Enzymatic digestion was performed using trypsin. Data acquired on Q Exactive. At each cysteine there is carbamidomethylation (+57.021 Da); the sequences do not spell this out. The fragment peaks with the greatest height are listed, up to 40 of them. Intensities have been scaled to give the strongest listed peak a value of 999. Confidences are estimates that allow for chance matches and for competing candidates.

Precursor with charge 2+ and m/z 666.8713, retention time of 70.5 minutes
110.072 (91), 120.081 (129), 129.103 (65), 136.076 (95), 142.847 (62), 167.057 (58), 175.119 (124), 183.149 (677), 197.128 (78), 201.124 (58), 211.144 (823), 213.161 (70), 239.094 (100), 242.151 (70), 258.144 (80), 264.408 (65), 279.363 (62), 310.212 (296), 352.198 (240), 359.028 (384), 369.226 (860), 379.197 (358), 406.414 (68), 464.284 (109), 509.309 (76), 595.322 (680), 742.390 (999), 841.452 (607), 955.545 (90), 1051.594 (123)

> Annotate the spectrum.
175.119 y1 +R
369.226 y3 +PP
595.322 y5 +PE
742.390 y6 +F
841.452 y7 +V
1051.594 y9 +PL
379.197 b4
352.198 y3-NH3
183.149 int(PL-CO)
197.128 int(VP)
211.144 int(PL)
213.161 int(LV)
310.212 int(VPL)
120.081 Imm-F

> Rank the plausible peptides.
[Gln->pyro-Glu]-QAVPLVFPEPPR [secure, 99%]

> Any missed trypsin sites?
No missed cleavages.

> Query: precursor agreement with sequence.
The theoretical value, m/z 666.8692, yields a relative error of +3.2 ppm.